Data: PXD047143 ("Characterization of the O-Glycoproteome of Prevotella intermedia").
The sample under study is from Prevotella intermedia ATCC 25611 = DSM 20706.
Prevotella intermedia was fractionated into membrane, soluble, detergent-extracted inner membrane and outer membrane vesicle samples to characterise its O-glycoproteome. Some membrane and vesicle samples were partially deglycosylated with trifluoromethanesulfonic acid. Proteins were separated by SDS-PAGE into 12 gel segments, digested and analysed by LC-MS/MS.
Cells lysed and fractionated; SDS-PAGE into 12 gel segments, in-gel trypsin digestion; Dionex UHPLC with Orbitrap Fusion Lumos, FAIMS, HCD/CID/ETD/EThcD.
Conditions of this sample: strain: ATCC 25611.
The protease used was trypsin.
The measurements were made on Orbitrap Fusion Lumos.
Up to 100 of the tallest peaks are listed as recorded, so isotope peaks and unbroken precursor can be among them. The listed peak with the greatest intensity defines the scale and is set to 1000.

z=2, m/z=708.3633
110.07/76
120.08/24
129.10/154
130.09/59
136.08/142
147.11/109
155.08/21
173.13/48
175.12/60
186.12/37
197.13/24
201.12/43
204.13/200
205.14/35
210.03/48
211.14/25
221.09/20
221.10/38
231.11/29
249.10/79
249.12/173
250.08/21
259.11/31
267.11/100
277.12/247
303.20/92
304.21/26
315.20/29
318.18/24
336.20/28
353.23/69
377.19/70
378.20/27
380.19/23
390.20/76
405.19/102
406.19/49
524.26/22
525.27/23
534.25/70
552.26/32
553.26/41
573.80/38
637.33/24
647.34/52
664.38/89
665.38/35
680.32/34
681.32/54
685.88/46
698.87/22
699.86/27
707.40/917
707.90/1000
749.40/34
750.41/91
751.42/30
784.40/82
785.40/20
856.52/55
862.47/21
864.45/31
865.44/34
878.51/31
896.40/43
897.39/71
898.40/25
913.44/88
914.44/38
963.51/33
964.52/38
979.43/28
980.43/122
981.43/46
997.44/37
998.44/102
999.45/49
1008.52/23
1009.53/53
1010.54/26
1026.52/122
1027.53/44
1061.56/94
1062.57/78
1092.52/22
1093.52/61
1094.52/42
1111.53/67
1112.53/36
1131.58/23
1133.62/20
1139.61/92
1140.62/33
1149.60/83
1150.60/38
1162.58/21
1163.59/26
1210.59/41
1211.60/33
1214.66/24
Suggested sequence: (ac)-AYIIEHLSEGNK
How sure: moderate, 75%
Fragment ions: 147.11: y1+ | 318.18: y3+ | 534.25: y5+ | 647.34: y6+ | 784.40: y7+ | 913.44: y8+ | 1026.52: y9+ | 1139.61: y10+ | 277.12: b2+ | 390.20: b3+ | 129.10: y1-H2O+ | 130.09: y1-NH3+ | 259.11: b2-H2O+ | 249.12: a2+ | 380.19: internal IEH | 110.07: immonium H | 136.08: immonium Y | 785.40: y7+ iso1 | 914.44: y8+ iso1 | 1027.53: y9+ iso1 | 1140.62: y10+ iso1